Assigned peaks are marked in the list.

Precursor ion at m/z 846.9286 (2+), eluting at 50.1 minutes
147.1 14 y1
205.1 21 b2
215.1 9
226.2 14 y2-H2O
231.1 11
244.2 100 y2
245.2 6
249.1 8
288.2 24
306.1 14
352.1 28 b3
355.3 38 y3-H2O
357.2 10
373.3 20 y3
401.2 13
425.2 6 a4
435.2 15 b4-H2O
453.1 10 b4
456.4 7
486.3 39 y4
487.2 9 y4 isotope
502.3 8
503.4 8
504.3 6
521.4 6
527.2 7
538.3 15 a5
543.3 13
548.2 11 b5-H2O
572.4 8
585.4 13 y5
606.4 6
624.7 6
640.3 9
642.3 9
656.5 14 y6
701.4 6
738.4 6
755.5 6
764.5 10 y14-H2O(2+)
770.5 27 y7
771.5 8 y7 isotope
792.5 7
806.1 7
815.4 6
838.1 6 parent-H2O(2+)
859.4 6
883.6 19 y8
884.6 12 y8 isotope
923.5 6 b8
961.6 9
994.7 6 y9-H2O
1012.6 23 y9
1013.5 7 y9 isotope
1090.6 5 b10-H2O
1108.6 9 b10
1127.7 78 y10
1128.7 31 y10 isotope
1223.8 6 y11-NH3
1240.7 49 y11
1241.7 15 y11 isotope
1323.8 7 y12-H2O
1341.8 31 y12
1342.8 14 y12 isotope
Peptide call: FGM(ox)TLDELNAVLEPK
How sure: 99%
Could also be: n/a
Modified residues: oxidation on M3; Formula: C75H121N17O25S; Calculated monoisotopic mass: 1691.8440 Da; Explained intensity: 75%; Bond coverage: 13 of 14; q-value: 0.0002; Protein: Adenylosuccinate lyase (Ccel_0723, B8I7U5); Residues: 425-439; Precursor neutral mass: 1691.843 Da; Residues the ladder does not order: F1-G2

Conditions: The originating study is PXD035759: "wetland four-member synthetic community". The digesting enzyme was trypsin. Spectra were acquired by HCD fragmentation; the instrument was LTQ Orbitrap Elite. MS2 resolution: low (0.5 m/z tolerance).